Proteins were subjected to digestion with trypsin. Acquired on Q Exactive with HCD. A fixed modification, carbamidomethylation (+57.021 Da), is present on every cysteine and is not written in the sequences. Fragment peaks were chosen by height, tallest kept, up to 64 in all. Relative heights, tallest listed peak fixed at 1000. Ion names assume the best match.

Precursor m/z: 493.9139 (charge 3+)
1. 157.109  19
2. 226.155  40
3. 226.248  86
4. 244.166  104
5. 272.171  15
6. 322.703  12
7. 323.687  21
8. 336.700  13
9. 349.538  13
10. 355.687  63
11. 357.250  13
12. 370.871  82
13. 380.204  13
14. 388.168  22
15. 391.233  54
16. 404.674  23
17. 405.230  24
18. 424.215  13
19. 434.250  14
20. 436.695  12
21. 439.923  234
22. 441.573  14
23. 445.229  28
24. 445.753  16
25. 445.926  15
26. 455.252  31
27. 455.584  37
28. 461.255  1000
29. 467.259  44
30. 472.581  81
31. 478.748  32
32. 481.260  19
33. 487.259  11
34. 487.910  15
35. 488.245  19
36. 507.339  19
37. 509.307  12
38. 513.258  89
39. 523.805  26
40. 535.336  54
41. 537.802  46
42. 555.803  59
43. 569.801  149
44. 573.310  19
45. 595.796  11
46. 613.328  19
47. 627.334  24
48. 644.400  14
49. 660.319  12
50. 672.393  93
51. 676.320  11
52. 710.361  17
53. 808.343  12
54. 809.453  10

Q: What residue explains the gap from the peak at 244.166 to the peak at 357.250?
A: A difference of 113.084 is observed; it matches leucine or isoleucine (L/I), residue mass 113.084.

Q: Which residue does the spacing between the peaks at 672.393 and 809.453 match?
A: Here the gap is 137.060, a match for histidine (H) with its residue mass of 137.059.

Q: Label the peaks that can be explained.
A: y(2)-H2O (226.155), y(2) (244.166), b(6)++ (336.700), y(6)-H3PO4++ (355.687), y(3) (357.250), y(6)++ (404.674), b(7)++ (405.230), y(7)-H3PO4++ (424.215), parent-H3PO4+++ (461.255), parent-CH4SO+++ (472.581), b(8)++ (478.748), parent-H2O+++ (487.910), parent-H2O+++ iso1 (488.245), a(5) (507.339), b(9)-H3PO4++ (513.258), b(5) (535.336), b(10)-H3PO4++ (569.801), y(5)-H3PO4 (573.310), y(11)-H3PO4++ (613.328), a(6) (644.400), b(6) (672.393), y(6)-H3PO4 (710.361), y(6) (808.343), b(7) (809.453)

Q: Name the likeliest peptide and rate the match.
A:
1. RPPLAHHM[+15.9949]S[+79.9663]LPK [99%]

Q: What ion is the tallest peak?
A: m/z 461.255 is labelled parent-H3PO4+++, which refers to the whole peptide after loss of phosphoric acid.

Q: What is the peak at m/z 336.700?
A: m/z 336.700 is due to b(6)++, that is, the first 6 residues (RPPLAH), charge 2+.